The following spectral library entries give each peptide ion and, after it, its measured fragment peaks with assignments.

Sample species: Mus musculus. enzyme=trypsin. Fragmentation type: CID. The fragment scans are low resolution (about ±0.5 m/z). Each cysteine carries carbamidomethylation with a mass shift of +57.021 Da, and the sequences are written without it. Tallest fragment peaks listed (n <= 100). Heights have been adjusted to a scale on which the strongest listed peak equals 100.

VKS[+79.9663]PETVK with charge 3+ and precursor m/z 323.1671
129.48 2
147.25 1
228.39 1
248.61 1
253.75 1
262.44 2 = b5-98^2
278.24 2
279.09 2
284.52 8
285.28 8
287.05 7 = y5^2
287.85 10
290.61 10 = precursor-98^3
291.23 8
291.87 1
296.14 1
297.13 4 = b3-98
297.74 3
308.41 2
311.34 20 = b5^2
312.54 2
313.37 2
314.51 2
317.26 52 = precursor-18^3
318.25 1
347.28 9 = y3
348.18 3
353.00 1
361.70 2
376.85 2
385.88 11 = y7-98^2
388.35 1
395.25 2
397.31 2
411.16 1
420.26 3
425.90 13 = y7-18^2
426.71 2
434.85 100 = y7^2
435.77 9
522.29 1
Conf.: very high

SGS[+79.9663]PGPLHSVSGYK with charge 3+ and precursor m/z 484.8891
311.99 3 = b3
312.71 2
358.25 1
380.50 3
381.29 5
389.27 2 = y7^2
398.45 14 = b8-18^2
404.37 100 = y12-98^3
423.48 4
426.90 2
435.51 6
436.28 3
436.95 1
440.61 1
446.33 9
451.41 3 = b10-98^2
452.42 67 = precursor-98^3
453.42 2
454.23 1
464.03 1
466.25 2 = b5
467.16 3
469.06 1
470.29 2
475.44 3
476.18 4
477.04 1
478.32 2
494.57 9 = y9^2 or b11-98^2
523.05 6
562.59 2
571.53 42 = y11^2
572.35 8
597.55 2
606.05 4 = y12-98^2
634.45 1
640.37 2
655.12 6
683.40 3 = y13^2
Conf.: high